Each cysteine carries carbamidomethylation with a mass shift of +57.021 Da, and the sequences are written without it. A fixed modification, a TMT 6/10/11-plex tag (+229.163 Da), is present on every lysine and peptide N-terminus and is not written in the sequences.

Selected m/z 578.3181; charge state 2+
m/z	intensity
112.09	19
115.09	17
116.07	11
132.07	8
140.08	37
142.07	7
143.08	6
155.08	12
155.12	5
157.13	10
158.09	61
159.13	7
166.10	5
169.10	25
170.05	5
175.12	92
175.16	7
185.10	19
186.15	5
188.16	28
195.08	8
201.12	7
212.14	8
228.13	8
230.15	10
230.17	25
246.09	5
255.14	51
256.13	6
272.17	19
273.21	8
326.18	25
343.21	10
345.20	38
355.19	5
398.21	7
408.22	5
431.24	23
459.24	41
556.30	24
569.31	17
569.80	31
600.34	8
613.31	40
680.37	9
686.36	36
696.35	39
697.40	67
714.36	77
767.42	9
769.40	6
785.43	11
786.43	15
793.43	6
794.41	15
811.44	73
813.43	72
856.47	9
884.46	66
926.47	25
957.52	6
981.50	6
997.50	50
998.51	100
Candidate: DNPGTVAPR, probability 99%
Molecular formula: C46[13C]4H83N14[15N]O16
Theoretical neutral mass: 1154.6247 Da
Explained intensity: 68%
Cleavages seen: 8 of 8
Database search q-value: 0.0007
Precursor neutral mass: 1154.622 Da
Stretches of unproven order: none
Assigned peaks:
imm R-NH3 112.09
PG internal 155.08
y1-NH3 158.09
AP internal 169.10
y1 175.12
TV internal 201.12
cleaved tag 230.17
y2-NH3 255.14
PGT internal 256.13
y2 272.17
y3-NH3 326.18
y3 343.21
b1 345.20
a2 431.24
b2 459.24
prec-H2O²⁺ 569.31
prec-NH3²⁺ 569.80
y6 600.34
b4 613.31
y7-NH3 680.37
a5 686.36
b5-H2O 696.35
y7 697.40
b5 714.36
a6 785.43
y8-H2O 793.43
y8-NH3 794.41
y8 811.44
b6 813.43
a7 856.47
b7 884.46

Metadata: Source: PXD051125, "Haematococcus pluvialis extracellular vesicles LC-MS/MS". The study profiles the proteins of extracellular vesicles isolated from the culture medium of the microalga Haematococcus pluvialis at three growth stages (green vegetative motile, green nonmotile, red nonmotile cyst), grown under high light and sodium acetate stress. Two biological replicates per stage were TMT-labelled, pooled, and fractionated by HPLC before LC-MS/MS. EVs isolated from culture medium; proteins extracted with an exosome protein kit, reduced with DTT, alkylated with iodoacetamide, trypsin digested, C18 desalted, TMT labelled, HPLC fractionated, LC-MS/MS, MaxQuant. The protein sample was treated with trypsin for digestion.